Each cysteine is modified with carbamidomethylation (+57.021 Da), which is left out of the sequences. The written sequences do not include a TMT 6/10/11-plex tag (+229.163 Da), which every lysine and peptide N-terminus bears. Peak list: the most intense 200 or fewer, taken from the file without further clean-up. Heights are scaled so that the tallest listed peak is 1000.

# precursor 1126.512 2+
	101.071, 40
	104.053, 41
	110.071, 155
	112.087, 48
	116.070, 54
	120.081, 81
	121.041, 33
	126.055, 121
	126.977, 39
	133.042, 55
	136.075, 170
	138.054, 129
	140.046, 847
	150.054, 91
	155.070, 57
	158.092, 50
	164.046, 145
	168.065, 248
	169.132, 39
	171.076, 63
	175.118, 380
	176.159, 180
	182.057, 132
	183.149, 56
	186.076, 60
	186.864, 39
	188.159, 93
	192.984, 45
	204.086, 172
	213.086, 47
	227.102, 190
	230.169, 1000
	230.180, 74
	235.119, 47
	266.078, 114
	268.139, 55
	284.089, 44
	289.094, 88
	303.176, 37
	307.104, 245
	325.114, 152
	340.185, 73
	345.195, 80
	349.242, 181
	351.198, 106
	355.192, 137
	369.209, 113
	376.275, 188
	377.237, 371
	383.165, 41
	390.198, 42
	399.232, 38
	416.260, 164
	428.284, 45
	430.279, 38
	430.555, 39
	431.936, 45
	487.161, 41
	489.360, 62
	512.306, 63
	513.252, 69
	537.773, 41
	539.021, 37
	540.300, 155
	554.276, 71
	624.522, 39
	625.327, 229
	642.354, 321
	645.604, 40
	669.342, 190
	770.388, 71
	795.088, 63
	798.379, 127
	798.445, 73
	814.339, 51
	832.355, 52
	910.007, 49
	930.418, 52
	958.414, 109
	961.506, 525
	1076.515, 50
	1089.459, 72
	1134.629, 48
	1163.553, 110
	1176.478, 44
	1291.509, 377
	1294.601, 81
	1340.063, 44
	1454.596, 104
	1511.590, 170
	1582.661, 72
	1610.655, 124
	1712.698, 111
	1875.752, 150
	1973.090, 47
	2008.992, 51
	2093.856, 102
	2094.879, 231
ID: FYEECMSDYGVPELQR (secure)
Mods: only the fixed ones
Formula: C96[13C]4H147N22[15N]O32S2
Calculated mass: 2251.0128 Da
Matched intensity: 48%
Backbone bonds with an ion: 14 of 15
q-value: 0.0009
Taxon: Nematostella vectensis
Order taken from the database: P12-E13
Assigned peaks:
y1	175.118
y2	303.176
y3	416.260
y5	642.354
y7	798.445
y8	961.506
y10	1163.553
y11	1294.601
y14	1712.698
b1	377.237
b2	540.300
b3	669.342
b4	798.379
b5	958.414
b6	1089.459
b7	1176.478
b8	1291.509
b10	1511.590
b11	1610.655
y1-NH3	158.092
y3-NH3	399.232
y5-NH3	625.327
a1	349.242
a2	512.306
a4	770.388
a5	930.418
a11	1582.661
internal PEL	340.185
imm. Q	101.071
imm. M	104.053
imm. R-NH3	112.087
imm. F	120.081
imm. C(cam)	133.042
imm. Y	136.075
whole tag	230.169

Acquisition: Organism: Nematostella vectensis. The sample: material: decellularized mesoglea (extracellular matrix). Digestion protease: trypsin. Instrument | Q Exactive.